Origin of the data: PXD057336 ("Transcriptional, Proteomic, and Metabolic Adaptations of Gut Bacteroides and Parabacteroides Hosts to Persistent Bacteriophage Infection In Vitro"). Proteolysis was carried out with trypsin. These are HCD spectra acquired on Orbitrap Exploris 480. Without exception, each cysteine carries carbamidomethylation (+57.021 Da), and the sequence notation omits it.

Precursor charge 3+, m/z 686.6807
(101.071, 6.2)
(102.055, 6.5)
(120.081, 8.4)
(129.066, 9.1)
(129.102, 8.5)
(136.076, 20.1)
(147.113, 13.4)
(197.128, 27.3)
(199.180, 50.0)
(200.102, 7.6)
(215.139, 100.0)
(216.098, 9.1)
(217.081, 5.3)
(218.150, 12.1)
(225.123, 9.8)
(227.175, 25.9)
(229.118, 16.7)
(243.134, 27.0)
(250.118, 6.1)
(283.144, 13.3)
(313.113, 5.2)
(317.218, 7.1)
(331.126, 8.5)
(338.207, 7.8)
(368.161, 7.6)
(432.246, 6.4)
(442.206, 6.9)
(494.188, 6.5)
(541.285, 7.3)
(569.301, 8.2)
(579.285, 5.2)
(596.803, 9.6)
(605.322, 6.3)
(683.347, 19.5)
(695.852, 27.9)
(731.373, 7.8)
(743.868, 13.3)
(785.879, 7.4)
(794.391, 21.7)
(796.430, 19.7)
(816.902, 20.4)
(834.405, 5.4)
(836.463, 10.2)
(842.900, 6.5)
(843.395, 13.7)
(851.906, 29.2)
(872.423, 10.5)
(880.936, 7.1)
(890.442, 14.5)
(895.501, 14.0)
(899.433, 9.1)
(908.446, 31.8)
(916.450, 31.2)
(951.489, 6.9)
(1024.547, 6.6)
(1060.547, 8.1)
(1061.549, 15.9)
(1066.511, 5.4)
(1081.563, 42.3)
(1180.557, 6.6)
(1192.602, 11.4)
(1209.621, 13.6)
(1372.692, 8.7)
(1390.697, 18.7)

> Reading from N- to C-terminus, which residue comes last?
Lysine, written K.

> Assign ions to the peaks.
147.113 y1, 218.150 y2, 317.218 y3, 432.246 y4, 569.301 y5, 683.347 y6, 796.430 y7, 895.501 y8, 1024.547 y9, 1081.563 y10, 541.285 y10++, 1209.621 y11, 1372.692 y12, 743.868 y13++, 794.391 y14++, 851.906 y15++, 908.446 y16++, 243.134 b2, 129.102 y1-H2O, 1192.602 y11-NH3, 596.803 y11-NH3++, 785.879 y14-NH3++, 842.900 y15-H2O++, 843.395 y15-NH3++, 899.433 y16-H2O++, 225.123 b2-H2O, 338.207 b3-H2O, 102.055 a1, 215.139 a2, 216.098 internal TN, 217.081 internal DT, 229.118 internal LD, 313.113 internal DTN-H2O, 331.126 internal DTN, 494.188 internal DTNY, 101.071 Imm-Q, 136.076 Imm-Y

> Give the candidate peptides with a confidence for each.
  EILDTNYQGEVINHDVAK | 90%
Apparently also in the isolation window: IIAQGNAPLNDDGTFIRDK/3 at m/z 686.69, with 227.175 b2, 836.463 y7, 951.489 y8, 1066.511 y9, 1180.557 y10, 1390.697 y12